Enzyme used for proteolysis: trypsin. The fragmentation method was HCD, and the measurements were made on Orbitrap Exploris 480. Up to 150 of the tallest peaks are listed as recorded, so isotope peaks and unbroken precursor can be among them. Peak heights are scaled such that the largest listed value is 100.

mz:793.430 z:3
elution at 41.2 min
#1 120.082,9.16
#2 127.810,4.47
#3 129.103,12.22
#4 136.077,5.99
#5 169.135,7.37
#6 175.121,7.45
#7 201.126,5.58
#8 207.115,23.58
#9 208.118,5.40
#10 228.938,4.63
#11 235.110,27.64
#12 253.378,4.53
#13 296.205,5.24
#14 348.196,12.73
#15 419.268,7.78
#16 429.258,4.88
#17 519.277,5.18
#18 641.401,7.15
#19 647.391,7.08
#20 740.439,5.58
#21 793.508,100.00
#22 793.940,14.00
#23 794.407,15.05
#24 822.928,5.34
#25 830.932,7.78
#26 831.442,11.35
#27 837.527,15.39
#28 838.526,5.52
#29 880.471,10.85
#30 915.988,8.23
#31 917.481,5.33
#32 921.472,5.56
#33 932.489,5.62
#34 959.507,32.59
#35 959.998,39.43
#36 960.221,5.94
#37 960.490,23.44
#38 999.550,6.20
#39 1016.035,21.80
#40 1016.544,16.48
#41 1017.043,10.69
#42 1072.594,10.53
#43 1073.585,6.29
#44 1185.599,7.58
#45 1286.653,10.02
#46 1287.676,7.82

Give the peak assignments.
175.121: y(1) +R | 999.550: y(8) | 1185.599: y(10) +GE | 1286.653: y(11) +T | 830.932: y(14) 2+ +NFL | 880.471: y(15) 2+ +V | 915.988: y(16) 2+ +A | 959.507: y(17) 2+ +S | 1016.035: y(18) 2+ +I | 1072.594: y(19) 2+ +I | 235.110: b(2) +SF | 348.196: b(3) +I | 207.115: a(2) | 201.126: internal IS | 120.082: Imm-F | 208.118: a(2) M+1 | 1016.544: y(18) 2+ M+1 | 1017.043: y(18) 2+ M+2

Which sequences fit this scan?
* SFIISAVNFLTGEKMHTDLVR | very strong, 99%

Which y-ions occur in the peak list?
y1, y8, y10, y11, y14, y15, y16, y17, y18 and y19.

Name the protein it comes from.
DNA repair protein RecN (C3Y92_00310, A0A4P6HG89, Solidesulfovibrio carbinolicus), residues 36 to 56.